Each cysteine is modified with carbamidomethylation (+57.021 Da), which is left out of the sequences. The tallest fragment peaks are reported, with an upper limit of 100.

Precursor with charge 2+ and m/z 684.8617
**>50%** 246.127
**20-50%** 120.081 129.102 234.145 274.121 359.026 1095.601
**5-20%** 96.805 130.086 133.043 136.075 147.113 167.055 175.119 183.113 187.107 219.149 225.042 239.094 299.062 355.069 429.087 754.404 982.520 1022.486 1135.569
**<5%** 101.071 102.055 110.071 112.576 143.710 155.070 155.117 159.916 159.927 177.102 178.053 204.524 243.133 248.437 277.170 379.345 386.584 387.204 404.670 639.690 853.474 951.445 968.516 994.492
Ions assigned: no ion series assigned
Sequences that fit: unidentified
Neutral mass: 1367.709 Da

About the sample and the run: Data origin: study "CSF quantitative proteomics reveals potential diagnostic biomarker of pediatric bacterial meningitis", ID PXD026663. Organism(s): Homo sapiens. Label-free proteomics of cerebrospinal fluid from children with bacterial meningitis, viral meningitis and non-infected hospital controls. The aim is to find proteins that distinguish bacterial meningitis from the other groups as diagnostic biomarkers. Sample details: material: cerebrospinal fluid. Enzyme used for proteolysis: trypsin. MS/MS acquired on Q Exactive. Fragments with a clear isotope pattern were recalculated as singly charged ions.